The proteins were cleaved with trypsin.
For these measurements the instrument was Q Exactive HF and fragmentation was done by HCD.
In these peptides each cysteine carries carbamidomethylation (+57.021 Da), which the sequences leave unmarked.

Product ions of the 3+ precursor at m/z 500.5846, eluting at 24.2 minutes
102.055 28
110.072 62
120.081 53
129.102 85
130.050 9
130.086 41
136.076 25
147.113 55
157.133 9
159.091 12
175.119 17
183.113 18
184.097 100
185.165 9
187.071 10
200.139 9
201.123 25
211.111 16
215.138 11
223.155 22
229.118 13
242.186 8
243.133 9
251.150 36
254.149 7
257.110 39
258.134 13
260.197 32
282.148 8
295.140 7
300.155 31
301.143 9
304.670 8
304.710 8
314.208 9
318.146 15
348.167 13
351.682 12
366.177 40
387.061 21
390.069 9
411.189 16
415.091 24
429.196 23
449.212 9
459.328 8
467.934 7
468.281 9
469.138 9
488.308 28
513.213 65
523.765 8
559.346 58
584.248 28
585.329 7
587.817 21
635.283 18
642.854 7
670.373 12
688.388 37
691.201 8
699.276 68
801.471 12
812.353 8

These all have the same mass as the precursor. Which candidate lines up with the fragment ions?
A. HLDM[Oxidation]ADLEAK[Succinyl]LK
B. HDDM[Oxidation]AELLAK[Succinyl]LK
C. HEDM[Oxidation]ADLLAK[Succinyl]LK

A

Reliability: 0.99
Labelled peaks:
- 129.102: y1-18
- 699.276: b6
- 513.213: b4
- 110.072: imm(H)
- 559.346: y4
- 147.113: y1
- 130.086: y1-17
- 366.177: b3
- 257.110: b4^2+
- 688.388: y5
- 251.150: b2
- 260.197: y2
- 300.155: AK[Succinyl] internal
- 488.308: y3
- 584.248: b5
- 102.055: imm(E)
- 201.123: LD-28 internal
- 429.196: EAK[Succinyl] internal
- 223.155: a2
- 635.283: b6-64
- 411.189: EAK[Succinyl]-18 internal
- 348.167: b3-18
- 229.118: LD internal
- 801.471: y6
- 670.373: y5-18
- 215.138: LE-28 internal
- 187.071: AD internal
- 449.212: b4-64
- 243.133: LE internal
- 242.186: y2-18
- 812.353: b7